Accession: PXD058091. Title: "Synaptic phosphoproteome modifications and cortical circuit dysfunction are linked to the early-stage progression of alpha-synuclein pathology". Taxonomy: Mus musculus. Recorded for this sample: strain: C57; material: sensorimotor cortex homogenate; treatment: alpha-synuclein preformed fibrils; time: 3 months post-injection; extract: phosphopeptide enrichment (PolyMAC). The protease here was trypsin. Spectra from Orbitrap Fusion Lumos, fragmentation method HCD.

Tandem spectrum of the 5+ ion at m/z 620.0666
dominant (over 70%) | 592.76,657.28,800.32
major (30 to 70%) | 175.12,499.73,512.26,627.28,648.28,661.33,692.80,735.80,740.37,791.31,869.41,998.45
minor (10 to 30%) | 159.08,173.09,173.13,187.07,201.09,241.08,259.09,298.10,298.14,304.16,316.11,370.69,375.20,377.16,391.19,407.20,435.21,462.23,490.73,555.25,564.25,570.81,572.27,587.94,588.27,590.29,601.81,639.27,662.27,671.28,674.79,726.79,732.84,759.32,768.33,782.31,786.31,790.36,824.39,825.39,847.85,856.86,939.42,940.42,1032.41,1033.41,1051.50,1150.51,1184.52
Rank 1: EAGHGPGKDEM[+15.9949]TDEELAEGEEEIDHAER
Certainty: secure, 98%
Theoretical neutral mass: 3095.2898 Da
Precursor mass error: +2.2 ppm
Bonds covered: 16 of 27
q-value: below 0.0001
From protein: Calcium-transporting ATPase (Atp2b3, Q0VF55)
Precursor neutral mass: 3095.297 Da
Order taken from the database: E1-A2, G3-D13
Labelled peaks: 175.12 [y1], 304.16 [y2], 375.20 [y3], 512.26 [y4], 627.28 [y5], 740.37 [y6], 370.69 [y6++], 869.41 [y7], 435.21 [y7++], 998.45 [y8], 499.73 [y8++], 564.25 [y9++], 1184.52 [y10], 592.76 [y10++], 657.28 [y11++], 692.80 [y12++], 201.09 [b2], 671.28 [b13++], 735.80 [b14++], 800.32 [b15++], 856.86 [b16++], 786.31 [b22+++], 490.73 [y8-H2O++], 555.25 [y9-H2O++], 648.28 [y11-H2O++], 377.16 [b4-H2O], 662.27 [b13-H2O++], 726.79 [b14-H2O++], 791.31 [b15-H2O++], 847.85 [b16-H2O++], 173.09 [a2], 159.08 [int EG-CO], 187.07 [int EG], 241.08 [int EE-H2O], 259.09 [int EE], 298.10 [int EGE-H2O], 316.11 [int EGE]